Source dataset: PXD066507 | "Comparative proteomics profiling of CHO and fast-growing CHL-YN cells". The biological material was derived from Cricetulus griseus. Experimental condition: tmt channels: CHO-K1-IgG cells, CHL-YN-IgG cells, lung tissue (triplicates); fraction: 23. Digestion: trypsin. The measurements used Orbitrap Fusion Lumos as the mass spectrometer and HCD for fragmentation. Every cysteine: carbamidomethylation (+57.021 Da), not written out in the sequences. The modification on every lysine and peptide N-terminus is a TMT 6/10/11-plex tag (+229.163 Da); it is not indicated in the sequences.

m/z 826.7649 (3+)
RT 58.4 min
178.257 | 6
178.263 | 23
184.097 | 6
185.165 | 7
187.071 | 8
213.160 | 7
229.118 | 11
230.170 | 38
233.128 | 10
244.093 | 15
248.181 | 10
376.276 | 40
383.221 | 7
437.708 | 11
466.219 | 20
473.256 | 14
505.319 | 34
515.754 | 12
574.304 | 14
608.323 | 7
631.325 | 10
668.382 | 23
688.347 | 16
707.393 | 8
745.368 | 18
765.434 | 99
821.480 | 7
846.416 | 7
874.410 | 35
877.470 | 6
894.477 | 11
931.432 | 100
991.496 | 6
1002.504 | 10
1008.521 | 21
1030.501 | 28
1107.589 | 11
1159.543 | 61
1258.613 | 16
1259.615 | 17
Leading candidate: NETGGGEGVEVLVNEPYEK
Assignment confidence: 99%
Theoretical neutral mass: 2477.2691 Da; Intensity explained: 84%; Cleavages seen: 17 of 18; Protein match: Phosphatidylinositol transfer protein alpha isoform (Pitpna, A0A9J7GF23); Protein positions: 47-65; Taxon: Cricetulus griseus; Neutral mass: 2477.273 Da; Order taken from the database: N1-E2
Assignments:
internal VL-CO 185.165
internal GE 187.071
internal VL 213.160
internal VE 229.118
whole tag 230.170
internal NE 244.093
y1 376.276
y4++ 383.221
b2 473.256
y2 505.319
b3 574.304
b4 631.325
y3 668.382
b5 688.347
b6 745.368
y4 765.434
a7 846.416
b7 874.410
y5 894.477
b8 931.432
y6-NH3 991.496
a9 1002.504
y6 1008.521
b9 1030.501
y7 1107.589
b10 1159.543
b11 1258.613
b11 isotope 1259.615